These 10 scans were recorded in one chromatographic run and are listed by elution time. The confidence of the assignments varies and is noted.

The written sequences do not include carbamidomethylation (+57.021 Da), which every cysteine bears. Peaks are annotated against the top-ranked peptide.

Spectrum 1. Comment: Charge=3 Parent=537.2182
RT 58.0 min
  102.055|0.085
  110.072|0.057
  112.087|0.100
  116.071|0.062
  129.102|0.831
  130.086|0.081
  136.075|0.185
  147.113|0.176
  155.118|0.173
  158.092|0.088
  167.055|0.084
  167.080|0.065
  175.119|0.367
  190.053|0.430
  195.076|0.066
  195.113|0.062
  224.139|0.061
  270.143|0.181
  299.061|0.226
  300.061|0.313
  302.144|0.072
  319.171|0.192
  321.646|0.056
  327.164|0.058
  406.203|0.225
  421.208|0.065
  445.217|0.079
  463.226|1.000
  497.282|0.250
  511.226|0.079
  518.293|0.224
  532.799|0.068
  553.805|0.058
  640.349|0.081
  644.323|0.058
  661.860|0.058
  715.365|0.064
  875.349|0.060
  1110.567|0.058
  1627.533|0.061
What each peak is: 175.12 (y1); 319.17 (y3); 406.20 (y4); 463.23 (y5); 421.21 (b3); 158.09 (y1-NH3); 302.14 (y3-NH3); 445.22 (y5-H2O); 102.06 (imm(E)); 112.09 (imm(R-NH3)); 136.08 (imm(Y))
Rank 1: KYESDEDS[Phospho]LGSSGR (prob. 55%); or KYES[Phospho]DEDSLGSSGR (prob. 35%)
From protein: Eukaryotic elongation factor 2 kinase (EEF2K, O00418)

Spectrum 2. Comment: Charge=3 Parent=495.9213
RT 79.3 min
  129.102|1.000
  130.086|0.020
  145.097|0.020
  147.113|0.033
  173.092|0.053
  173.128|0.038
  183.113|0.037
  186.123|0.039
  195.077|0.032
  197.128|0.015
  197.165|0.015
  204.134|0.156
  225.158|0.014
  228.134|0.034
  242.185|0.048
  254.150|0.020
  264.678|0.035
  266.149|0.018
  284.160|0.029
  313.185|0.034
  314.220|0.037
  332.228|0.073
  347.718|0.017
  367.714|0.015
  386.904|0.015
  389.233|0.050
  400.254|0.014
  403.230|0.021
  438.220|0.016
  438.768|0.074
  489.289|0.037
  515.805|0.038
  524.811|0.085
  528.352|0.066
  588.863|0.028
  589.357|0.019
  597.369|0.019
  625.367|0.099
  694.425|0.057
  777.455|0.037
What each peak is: 147.11 (y1); 204.13 (y2); 332.23 (y3); 528.35 (y5); 264.68 (y5++); 242.19 (b2); 129.10 (y1-H2O); 130.09 (y1-NH3); 186.12 (y2-H2O); 314.22 (y3-H2O); 597.37 (y6-H3PO4); 694.43 (y7-H3PO4); 347.72 (y7-H3PO4++); 438.22 (y8-H3PO4++); 225.16 (b2-NH3); 400.25 (internal KATV)
Rank 1: LKATVT[Phospho]PS[Phospho]PVKGK (prob. 98%)
PTMs: phosphorylation on T6 and phosphorylation on S8
Elemental formula: C60H110N16O23P2
Error: +1.1 ppm
Bond coverage: 5 of 12
From protein: Nuclear ubiquitous casein and cyclin-dependent kinase substrate 1 (NUCKS1, Q9H1E3)
Order not fixed by the main ion series: L1-K2, A3-S8, P9-V10

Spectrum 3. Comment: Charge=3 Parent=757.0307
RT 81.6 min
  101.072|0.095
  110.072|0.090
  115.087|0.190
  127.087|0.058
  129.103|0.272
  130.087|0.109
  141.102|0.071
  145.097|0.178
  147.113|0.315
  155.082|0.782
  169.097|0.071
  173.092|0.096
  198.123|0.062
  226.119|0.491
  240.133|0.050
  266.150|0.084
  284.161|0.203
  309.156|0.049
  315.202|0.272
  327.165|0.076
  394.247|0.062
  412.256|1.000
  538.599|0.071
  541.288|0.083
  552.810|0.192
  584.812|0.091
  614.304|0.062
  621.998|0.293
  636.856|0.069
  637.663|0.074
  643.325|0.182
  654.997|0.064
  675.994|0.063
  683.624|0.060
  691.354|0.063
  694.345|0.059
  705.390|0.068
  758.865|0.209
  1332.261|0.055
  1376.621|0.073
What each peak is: 147.11 (y1); 315.20 (y3); 412.26 (y4); 584.81 (y10++); 675.99 (y17+++); 173.09 (b2); 129.10 (y1-H2O); 130.09 (y1-NH3); 394.25 (y4-H2O); 552.81 (y10-CH4SO++); 155.08 (b2-H2O); 226.12 (b3-H2O); 145.10 (a2); 141.10 (internal AP-CO); 169.10 (internal AP); 266.15 (internal PPA); 309.16 (internal PQT-H2O); 327.17 (internal PQT); 691.35 (internal PQTQHV); 101.07 (imm(Q)); 110.07 (imm(H))
Rank 1: ATAPQTQHVS[Phospho]PM[Oxidation]RQVEPPAK (prob. 80%); or ATAPQT[Phospho]QHVSPM[Oxidation]RQVEPPAK (prob. 5%)
From protein: Elongation factor 1-delta (EEF1D, P29692)

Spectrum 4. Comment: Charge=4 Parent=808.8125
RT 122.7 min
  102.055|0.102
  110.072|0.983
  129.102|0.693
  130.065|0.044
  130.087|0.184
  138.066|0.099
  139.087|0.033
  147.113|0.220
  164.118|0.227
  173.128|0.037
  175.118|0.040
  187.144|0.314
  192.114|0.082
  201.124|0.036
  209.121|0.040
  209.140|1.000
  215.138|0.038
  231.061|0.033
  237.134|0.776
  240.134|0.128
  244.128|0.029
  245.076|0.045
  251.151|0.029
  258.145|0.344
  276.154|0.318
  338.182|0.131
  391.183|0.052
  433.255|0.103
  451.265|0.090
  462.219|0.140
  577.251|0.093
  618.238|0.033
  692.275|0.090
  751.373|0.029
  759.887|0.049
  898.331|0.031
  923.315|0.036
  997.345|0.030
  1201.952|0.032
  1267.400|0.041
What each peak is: 147.11 (y1); 276.15 (y2); 391.18 (y3); 462.22 (y4); 577.25 (y5); 692.28 (y6); 1267.40 (y11); 898.33 (y16++); 237.13 (b2); 338.18 (b3); 451.27 (b4); 129.10 (y1-H2O); 130.09 (y1-NH3); 258.15 (y2-H2O); 433.26 (b4-H2O); 209.14 (a2); 173.13 (internal VT-CO); 187.14 (internal TL-CO); 201.12 (internal VT); 215.14 (internal TL); 231.06 (internal DD); 244.13 (internal DK); 245.08 (internal DE); 102.06 (imm(E)); 110.07 (imm(H))
Rank 1: HVTLPSS[Phospho]PRSNT[Phospho]PMGDKDDDDDDDADEK (prob. 40%); or HVTLPS[Phospho]SPRSNT[Phospho]PMGDKDDDDDDDADEK (prob. 15%); or HVTLPSSPRS[Phospho]NT[Phospho]PMGDKDDDDDDDADEK (prob. 10%); or HVTLPS[Phospho]S[Phospho]PRSNTPMGDKDDDDDDDADEK (prob. 10%)

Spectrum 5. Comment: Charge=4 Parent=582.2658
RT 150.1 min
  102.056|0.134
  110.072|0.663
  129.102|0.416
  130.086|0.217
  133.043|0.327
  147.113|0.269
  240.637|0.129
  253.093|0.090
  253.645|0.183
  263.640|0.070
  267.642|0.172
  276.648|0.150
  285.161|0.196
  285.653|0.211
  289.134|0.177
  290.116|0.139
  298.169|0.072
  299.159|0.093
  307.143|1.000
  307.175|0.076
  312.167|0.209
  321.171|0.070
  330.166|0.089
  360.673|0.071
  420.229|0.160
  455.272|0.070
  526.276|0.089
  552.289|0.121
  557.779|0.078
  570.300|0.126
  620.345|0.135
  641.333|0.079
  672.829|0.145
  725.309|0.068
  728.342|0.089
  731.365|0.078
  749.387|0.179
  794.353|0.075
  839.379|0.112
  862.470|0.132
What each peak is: 147.11 (y1); 307.14 (y2); 420.23 (y3); 620.35 (y5); 749.39 (y6); 862.47 (y7); 557.78 (y9++); 672.83 (y11++); 129.10 (y1-H2O); 130.09 (y1-NH3); 289.13 (y2-H2O); 290.12 (y2-NH3); 728.34 (y12-H2O++); 455.27 (b4-H3PO4); 570.30 (b5-H3PO4); 285.65 (b5-H3PO4++); 641.33 (b6-H3PO4); 321.17 (b6-H3PO4++); 253.09 (internal DH); 330.17 (internal LES); 102.06 (imm(E)); 110.07 (imm(H)); 133.04 (imm(C(cam)))
Rank 1: RKTS[Phospho]DANETEDHLESLICK (prob. 70%); or RKT[Phospho]SDANETEDHLESLICK (prob. 30%)
From protein: Nuclear cap-binding protein subunit 1 (NCBP1, Q09161)

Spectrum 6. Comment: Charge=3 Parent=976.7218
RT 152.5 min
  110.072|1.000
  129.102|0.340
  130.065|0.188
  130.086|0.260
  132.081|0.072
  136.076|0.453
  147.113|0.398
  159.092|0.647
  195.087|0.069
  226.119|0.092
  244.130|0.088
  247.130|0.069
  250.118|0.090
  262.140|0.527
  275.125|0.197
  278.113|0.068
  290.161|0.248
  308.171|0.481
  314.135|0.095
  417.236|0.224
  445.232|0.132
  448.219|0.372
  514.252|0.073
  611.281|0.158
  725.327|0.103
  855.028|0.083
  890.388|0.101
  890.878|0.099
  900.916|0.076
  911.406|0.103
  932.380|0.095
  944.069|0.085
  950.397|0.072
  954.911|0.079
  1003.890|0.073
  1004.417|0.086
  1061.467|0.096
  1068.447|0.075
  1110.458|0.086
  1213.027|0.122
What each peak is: 147.11 (y1); 262.14 (y2); 448.22 (y3); 611.28 (y4); 725.33 (y5); 308.17 (b3); 445.23 (b4); 129.10 (y1-H2O); 130.09 (y1-NH3); 244.13 (y2-H2O); 900.92 (y15-H3PO4++); 290.16 (b3-H2O); 514.25 (b5-H2O); 932.38 (b9-H3PO4); 1003.89 (b18-H3PO4++); 1110.46 (b20-H3PO4++); 417.24 (a4); 944.07 (precursor-H3PO4+++); 195.09 (internal GH); 247.13 (internal HH-CO); 250.12 (internal NY-CO); 275.13 (internal HH); 278.11 (internal NY); 110.07 (imm(H)); 136.08 (imm(Y)); 159.09 (imm(W))
Rank 1: IGHHSTS[Phospho]DDSSAYRS[Phospho]VDEVNYWDK (prob. 15%); or IGHHSTS[Phospho]DDS[Phospho]SAYRSVDEVNYWDK (prob. 10%); or IGHHSTS[Phospho]DDSS[Phospho]AYRSVDEVNYWDK (prob. 10%); or IGHHSTSDDS[Phospho]SAYRS[Phospho]VDEVNYWDK (prob. 5%)

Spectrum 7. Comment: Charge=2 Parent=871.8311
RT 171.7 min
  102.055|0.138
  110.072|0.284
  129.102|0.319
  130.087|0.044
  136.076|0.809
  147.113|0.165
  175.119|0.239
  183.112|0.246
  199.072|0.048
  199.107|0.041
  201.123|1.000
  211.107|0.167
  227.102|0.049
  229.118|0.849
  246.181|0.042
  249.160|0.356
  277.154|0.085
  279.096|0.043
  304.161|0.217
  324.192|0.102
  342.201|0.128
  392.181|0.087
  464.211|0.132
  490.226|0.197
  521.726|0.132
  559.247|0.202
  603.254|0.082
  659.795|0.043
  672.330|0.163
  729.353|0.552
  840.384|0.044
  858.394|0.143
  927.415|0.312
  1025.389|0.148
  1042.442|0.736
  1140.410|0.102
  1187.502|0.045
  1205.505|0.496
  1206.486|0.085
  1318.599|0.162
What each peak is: 175.12 (y1); 304.16 (y2); 490.23 (y4); 229.12 (b2); 342.20 (b3); 559.25 (y5-H3PO4); 672.33 (y6-H3PO4); 729.35 (y7-H3PO4); 858.39 (y8-H3PO4); 1025.39 (y9-H3PO4); 1140.41 (y10-H3PO4); 211.11 (b2-H2O); 324.19 (b3-H2O); 102.06 (a1); 201.12 (a2); 249.16 (internal LY-CO); 277.15 (internal LY); 279.10 (internal YD); 392.18 (internal LYD); 136.08 (imm(Y))
Rank 1: EVLYDS[Phospho]EGLS[Phospho]GEER (prob. 99%)
PTMs: phosphorylation on S6 and phosphorylation on S10
Elemental formula: C66H105N17O34P2
Error: -0.5 ppm
Bond coverage: 5 of 13
From protein: Splicing factor, arginine/serine-rich 19 (SCAF1, Q9H7N4)
Order not fixed by the main ion series: E1-V2, Y4-S10, G11-E12

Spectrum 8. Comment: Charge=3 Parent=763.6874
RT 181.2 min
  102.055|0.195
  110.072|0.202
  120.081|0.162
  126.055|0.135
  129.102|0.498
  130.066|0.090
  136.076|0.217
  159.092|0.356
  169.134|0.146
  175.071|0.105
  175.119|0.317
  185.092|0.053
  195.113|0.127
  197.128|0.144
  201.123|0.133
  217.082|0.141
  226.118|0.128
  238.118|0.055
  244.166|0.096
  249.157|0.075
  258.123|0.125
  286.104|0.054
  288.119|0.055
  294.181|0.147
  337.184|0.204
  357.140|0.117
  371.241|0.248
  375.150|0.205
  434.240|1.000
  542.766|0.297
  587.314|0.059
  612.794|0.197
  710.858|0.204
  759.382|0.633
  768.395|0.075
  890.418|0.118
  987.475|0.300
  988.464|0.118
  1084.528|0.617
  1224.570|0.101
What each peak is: 175.12 (y1); 371.24 (y3); 587.31 (y5); 890.42 (y8); 987.48 (y9); 1084.53 (y10); 542.77 (y10++); 201.12 (b2); 612.79 (y12-H3PO4++); 710.86 (y14-H3PO4++); 759.38 (y15-H3PO4++); 169.13 (internal PV-CO); 175.07 (internal SS); 185.09 (internal PS); 195.11 (internal PP); 197.13 (internal PV); 217.08 (internal SE); 258.12 (internal AW); 288.12 (internal SEA); 294.18 (internal PPV); 375.15 (internal SSEA); 102.06 (imm(E)); 159.09 (imm(W))
Rank 1: ISSEAWPPVGT[Phospho]PPSSESEPVR (prob. 99%)
PTMs: phosphorylation on T11
Elemental formula: C97H150N25O37P
Error: +1.8 ppm
Bond coverage: 7 of 20
From protein: Hematopoietic lineage cell-specific protein (HCLS1, P14317)
Order not fixed by the main ion series: I1-S2, S3-T11, S14-E16, S17-E18, P19-V20

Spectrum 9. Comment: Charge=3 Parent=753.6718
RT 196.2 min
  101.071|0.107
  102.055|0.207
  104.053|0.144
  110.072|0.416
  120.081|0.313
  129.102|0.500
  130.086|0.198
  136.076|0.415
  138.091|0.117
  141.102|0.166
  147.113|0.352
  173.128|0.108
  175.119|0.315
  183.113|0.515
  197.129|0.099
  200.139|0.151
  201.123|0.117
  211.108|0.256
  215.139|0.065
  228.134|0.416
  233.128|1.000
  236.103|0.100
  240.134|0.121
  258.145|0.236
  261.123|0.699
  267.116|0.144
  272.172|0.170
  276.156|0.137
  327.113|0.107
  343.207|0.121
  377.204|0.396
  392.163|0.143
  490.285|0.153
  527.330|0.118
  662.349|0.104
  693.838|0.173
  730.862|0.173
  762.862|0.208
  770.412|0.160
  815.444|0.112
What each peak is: 147.11 (y1); 276.16 (y2); 377.20 (y3); 490.29 (y4); 693.84 (y11++); 228.13 (b2); 129.10 (y1-H2O); 130.09 (y1-NH3); 258.15 (y2-H2O); 815.44 (y7-CH4SO); 211.11 (b2-NH3); 200.14 (a2); 392.16 (internal PYM); 102.06 (imm(E)); 104.05 (imm(M)); 110.07 (imm(H)); 136.08 (imm(Y))
Rank 1: INPYMSS[Phospho]PCHIEM[Oxidation]ILTEK (prob. 60%); or INPYMS[Phospho]SPCHIEM[Oxidation]ILTEK (prob. 20%); or INPY[Phospho]MSSPCHIEM[Oxidation]ILTEK (prob. 5%)
From protein: Large ribosomal subunit protein uL22 (RPL17, P18621)

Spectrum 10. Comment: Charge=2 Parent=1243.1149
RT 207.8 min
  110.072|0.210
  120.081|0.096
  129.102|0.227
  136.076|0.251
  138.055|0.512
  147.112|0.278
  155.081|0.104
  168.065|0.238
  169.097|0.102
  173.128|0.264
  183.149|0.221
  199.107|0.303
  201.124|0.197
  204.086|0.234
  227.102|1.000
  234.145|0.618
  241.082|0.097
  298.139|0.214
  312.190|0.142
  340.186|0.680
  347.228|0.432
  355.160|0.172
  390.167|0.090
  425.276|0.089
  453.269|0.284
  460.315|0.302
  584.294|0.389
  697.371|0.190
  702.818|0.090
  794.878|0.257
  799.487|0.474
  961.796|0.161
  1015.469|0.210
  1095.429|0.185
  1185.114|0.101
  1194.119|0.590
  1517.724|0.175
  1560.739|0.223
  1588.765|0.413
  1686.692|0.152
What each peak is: 147.11 (y1); 234.15 (y2); 347.23 (y3); 460.32 (y4); 799.49 (y7); 129.10 (y1-H2O); 584.29 (b5-H3PO4); 697.37 (b6-H3PO4); 1015.47 (b9-H3PO4); 702.82 (b12-H3PO4++); 1517.72 (b13-H3PO4); 1588.77 (b14-H3PO4); 794.88 (b14-H3PO4++); 1194.12 (precursor-H3PO4++); 169.10 (internal AP); 173.13 (internal LS-CO); 199.11 (internal TP); 201.12 (internal LS); 227.10 (internal PE); 298.14 (internal APE); 340.19 (internal PEI); 390.17 (internal PEY); 453.27 (internal PEII); 136.08 (imm(Y))
Rank 1: GRTWT[Phospho]LCGTPEYLAPEIILSK (prob. 75%); or GRT[Phospho]WTLCGTPEYLAPEIILSK (prob. 10%); or GRTWTLCGT[Phospho]PEYLAPEIILSK (prob. 10%)

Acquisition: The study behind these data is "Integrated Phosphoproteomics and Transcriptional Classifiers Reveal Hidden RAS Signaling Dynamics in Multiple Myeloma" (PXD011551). The sample was prepared from Homo sapiens. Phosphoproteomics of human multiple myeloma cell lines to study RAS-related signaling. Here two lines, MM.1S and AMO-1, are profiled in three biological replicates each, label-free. Recorded for this sample: health: multiple myeloma; strain: MM.1S; extract: phosphopeptide enrichment (Fe3+-IMAC). Proteolytic enzyme: trypsin. The instrument in this experiment was Q Exactive Plus; ions were fragmented by HCD.